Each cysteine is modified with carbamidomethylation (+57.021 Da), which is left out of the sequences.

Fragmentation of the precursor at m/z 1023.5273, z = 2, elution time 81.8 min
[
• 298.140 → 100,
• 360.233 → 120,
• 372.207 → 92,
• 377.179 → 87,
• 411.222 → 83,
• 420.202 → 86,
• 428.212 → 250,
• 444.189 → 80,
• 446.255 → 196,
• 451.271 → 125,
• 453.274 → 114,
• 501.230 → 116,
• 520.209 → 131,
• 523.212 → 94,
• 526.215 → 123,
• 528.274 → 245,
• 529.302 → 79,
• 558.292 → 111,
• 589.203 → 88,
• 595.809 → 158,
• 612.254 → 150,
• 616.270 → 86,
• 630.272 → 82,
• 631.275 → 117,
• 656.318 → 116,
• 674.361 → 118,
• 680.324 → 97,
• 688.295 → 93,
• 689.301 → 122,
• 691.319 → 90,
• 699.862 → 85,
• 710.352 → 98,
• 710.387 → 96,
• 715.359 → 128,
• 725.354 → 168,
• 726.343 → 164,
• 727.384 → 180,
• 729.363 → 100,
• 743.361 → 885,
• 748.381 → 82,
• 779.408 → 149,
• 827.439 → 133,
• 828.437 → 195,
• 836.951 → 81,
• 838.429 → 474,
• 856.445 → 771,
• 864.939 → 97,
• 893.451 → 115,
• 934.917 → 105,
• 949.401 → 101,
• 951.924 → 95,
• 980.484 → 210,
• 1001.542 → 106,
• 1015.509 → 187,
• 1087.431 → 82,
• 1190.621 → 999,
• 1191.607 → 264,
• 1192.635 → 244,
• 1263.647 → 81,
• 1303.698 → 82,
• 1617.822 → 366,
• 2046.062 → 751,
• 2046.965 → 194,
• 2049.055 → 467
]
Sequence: LDSIQGEIPLSNNDVLYR, probability 90%
Formula: C89H144N24O31; Calculated mass: 2045.0429 Da; Share of listed intensity explained: 49%
Fragment matches:
298.140  b3-H2O
411.222  b4-H2O
428.212  internal IQGE
451.271  y3
453.274  internal EIPL
595.809  y10 2+
725.354  b7-H2O
743.361  b7
779.408  y6
838.429  b8-H2O
856.445  b8
893.451  y7
980.484  y8
1190.621  y10
1303.698  y11
1617.822  y14
2046.062  precursor

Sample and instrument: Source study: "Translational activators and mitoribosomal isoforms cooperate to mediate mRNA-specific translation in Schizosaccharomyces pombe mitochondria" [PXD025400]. The sample comes from Schizosaccharomyces pombe 927. The sample: material: mitochondria; extract: anti-cMyc immunoprecipitate. Proteolytic enzyme: trypsin. Tandem mass spectra were obtained on timsTOF Pro.